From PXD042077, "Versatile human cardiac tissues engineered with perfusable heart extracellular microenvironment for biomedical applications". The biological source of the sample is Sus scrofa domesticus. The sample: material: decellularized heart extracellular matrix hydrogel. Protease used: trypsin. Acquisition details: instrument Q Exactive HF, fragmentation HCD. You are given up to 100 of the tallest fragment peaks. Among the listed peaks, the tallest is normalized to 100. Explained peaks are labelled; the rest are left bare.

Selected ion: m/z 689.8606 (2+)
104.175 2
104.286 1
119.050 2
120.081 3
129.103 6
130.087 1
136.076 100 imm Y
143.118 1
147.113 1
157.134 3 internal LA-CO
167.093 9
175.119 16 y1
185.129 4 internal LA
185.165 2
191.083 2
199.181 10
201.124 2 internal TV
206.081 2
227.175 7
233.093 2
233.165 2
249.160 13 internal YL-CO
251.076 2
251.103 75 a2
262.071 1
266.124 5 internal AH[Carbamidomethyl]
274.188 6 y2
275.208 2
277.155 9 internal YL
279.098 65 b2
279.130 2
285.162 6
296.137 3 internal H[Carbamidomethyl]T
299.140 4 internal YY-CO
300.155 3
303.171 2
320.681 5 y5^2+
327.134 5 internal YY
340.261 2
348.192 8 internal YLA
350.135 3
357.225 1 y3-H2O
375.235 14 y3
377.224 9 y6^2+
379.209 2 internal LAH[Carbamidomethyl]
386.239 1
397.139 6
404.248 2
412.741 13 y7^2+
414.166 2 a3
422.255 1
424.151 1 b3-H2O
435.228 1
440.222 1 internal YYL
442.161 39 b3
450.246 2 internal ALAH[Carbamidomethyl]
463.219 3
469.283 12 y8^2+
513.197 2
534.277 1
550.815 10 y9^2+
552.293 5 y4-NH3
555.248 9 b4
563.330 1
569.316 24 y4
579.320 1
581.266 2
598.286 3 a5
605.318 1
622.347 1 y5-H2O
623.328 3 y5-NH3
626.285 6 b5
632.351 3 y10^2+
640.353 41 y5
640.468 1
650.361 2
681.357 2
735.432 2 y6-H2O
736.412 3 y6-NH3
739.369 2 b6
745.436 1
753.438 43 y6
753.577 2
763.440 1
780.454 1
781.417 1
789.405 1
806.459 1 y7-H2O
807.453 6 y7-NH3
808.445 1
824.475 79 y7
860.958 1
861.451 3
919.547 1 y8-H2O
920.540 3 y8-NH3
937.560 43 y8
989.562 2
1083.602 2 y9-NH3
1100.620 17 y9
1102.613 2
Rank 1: DYYLALAH[Carbamidomethyl]TVR
How sure: 0.90
Elemental formula: C63H95N17O18; Calculated mass: 1377.7041 Da; Bond coverage: 10 of 10; Observed mass: 1377.707 Da